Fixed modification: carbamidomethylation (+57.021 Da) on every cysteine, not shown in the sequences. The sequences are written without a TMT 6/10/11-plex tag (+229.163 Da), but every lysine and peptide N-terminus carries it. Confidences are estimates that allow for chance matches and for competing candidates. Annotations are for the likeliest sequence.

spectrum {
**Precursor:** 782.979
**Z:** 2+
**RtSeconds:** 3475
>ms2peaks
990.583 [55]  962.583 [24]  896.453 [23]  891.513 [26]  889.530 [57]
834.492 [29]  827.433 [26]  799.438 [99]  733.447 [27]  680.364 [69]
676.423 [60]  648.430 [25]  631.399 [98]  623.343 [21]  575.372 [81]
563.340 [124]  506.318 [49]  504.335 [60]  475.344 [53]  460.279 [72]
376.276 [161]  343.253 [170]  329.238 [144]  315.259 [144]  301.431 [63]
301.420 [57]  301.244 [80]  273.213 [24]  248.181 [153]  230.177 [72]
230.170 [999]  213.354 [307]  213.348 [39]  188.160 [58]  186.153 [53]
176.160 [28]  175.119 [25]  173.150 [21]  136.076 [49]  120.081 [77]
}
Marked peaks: y1 +K = 376.28 | y2 +Q = 504.34 | y3 +A = 575.37 | y7 = 889.53 | b1 +L = 343.25 | b2 +Y = 506.32 | b3 +G = 563.34 | b4 +L = 676.42 | b5 +G = 733.45 | b6 +T = 834.49 | b7 +G = 891.51 | b8 +V = 990.58 | a1 = 315.26 | a4 = 648.43 | a8 = 962.58 | immonium Y = 136.08 | cleaved tag = 230.17
Call: LYGLGTGVAQK
Conf.: firm
Theoretical neutral mass: 1563.9390 Da
Intensity explained: 56%
Protein match: CCR4-NOT transcription complex subunit 8 (Cnot8, Q9D8X5)
Location: 259-269
Organism: Mus musculus
Precursor neutral mass: 1563.943 Da
Residues the ladder does not order: none

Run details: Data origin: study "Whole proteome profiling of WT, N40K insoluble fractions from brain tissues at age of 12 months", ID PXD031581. Organism(s): Mus musculus. Sample details: run type: fraction series; material: hippocampus; time: 12 months of age; extract: RIPA-insoluble fraction (8 M urea, 2% SDS); tmt mix: wild type and N40K transgenic; fraction: 33. Proteins were cut into peptides with trypsin. The instrument in this experiment was Q Exactive HF; ions were fragmented by HCD.